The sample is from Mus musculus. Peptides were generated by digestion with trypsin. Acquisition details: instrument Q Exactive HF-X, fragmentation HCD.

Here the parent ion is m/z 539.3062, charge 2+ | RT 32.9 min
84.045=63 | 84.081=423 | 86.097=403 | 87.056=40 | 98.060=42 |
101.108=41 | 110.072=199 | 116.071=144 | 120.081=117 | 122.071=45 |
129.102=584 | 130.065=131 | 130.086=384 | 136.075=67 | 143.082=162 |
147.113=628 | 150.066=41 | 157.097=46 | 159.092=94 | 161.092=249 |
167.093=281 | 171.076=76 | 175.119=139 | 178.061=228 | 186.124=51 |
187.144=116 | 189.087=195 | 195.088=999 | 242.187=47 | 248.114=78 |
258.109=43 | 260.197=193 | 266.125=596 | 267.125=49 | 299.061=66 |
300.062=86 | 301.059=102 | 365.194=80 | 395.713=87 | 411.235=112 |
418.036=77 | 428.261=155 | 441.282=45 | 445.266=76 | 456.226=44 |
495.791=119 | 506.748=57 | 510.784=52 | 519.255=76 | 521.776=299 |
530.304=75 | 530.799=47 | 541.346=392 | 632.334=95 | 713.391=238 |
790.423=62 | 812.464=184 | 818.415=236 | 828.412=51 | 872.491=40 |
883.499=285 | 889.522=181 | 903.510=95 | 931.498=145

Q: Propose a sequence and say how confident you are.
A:
  STSSRLWLK [99%]

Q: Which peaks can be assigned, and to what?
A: 84.081: K-17 immonium; 86.097: L/I immonium; 101.108: K immonium; 129.102: y1-18; 130.086: y1-17; 147.113: y1; 159.092: W immonium; 161.092: a2; 171.076: b2-18; 189.087: b2; 242.187: y2-18; 258.109: b3-18; 260.197: y2; 445.266: y7^2; 495.791: y8^2; 519.255: b5; 530.304: p-18^2; 541.346: y4-18; 632.334: b6; 790.423: a7; 818.415: b7; 872.491: y7-17; 889.522: y7; 903.510: a8; 931.498: b8

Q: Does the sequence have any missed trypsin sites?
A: n = 1; after R5.